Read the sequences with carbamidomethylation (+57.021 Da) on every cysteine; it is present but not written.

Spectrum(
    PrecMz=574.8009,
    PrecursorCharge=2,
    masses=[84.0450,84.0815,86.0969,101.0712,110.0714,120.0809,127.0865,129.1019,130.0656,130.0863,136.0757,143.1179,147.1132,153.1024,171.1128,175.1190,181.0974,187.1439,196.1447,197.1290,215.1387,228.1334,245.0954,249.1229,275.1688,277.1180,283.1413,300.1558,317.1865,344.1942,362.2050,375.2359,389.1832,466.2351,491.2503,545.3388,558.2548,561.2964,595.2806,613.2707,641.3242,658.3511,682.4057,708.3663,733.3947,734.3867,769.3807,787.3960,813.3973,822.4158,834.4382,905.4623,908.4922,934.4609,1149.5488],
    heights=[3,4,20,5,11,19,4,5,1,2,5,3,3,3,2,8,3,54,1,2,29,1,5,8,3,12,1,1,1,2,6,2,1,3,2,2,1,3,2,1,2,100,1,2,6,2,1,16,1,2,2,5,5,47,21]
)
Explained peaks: {"175.1190": "y(1)+ +R", "375.2359": "y(3)+ +TV", "561.2964": "y(5)+ +GE", "658.3511": "y(6)+ +P", "787.3960": "y(7)+ +E", "934.4609": "y(8)+ +F", "215.1387": "b(2)+ +TL", "362.2050": "b(3)+ +F", "491.2503": "b(4)+ +E", "641.3242": "y(6)-NH3+", "769.3807": "y(7)-H2O+", "197.1290": "b(2)-H2O+", "344.1942": "b(3)-H2O+", "187.1439": "a(2)+", "249.1229": "int. FE-CO", "277.1180": "int. FE", "84.0450": "E-H2O immonium", "86.0969": "L/I immonium", "120.0809": "F immonium"}
Assignment: TLFEPGETVR
Confidence: 99%
Modifications: none | Elemental formula: C51H81N13O17 | Matched intensity: 73% | Cleavages seen: 6 of 9 | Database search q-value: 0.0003 | Taxon: Pseudomonas aeruginosa

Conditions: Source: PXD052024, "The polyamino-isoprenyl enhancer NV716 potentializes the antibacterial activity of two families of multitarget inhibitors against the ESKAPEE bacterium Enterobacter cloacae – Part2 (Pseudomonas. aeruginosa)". Species: Pseudomonas aeruginosa BWHPSA046. Sample conditions: strain: PAO1; material: total cell lysate; extract: streptavidin enrichment of desthiobiotin-clicked proteins. Digestion was done with trypsin. Data were collected on Q Exactive Plus. Where isotope peaks gave a fragment's charge, it was converted to its singly charged m/z.